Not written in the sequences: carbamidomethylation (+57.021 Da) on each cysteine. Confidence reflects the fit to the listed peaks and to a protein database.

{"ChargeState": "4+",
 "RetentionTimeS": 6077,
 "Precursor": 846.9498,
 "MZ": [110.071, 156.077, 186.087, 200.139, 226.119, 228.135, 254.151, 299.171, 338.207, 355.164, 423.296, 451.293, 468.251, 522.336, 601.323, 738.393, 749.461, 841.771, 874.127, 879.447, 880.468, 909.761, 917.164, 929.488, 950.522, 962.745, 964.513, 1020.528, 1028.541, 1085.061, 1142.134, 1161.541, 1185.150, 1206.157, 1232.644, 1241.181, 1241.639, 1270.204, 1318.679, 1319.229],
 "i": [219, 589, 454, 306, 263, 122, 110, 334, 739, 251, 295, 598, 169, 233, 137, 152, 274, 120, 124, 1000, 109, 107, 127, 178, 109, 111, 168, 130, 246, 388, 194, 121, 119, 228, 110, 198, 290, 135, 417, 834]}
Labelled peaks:
  879.447 y22+++
  338.207 b3
  451.293 b4
  156.077 y1
  186.087 internal-AN
  1318.679 y22++
  1085.061 y18++
  299.171 internal-LAN
  200.139 internal-NL-CO
  423.296 a4
  749.461 b7
  226.119 internal-PQ
  355.164 internal-PQE
  522.336 b5
  110.071 immonium H
  228.135 internal-NL
Leading candidate: [-17.0265]-QLLLANLPQELLQAYGKDYIEHLHGQFLH
Certainty: 0.60
Alternative assignments: none of these (0.40)

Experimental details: The material is from Homo sapiens. The method of fragmentation was HCD.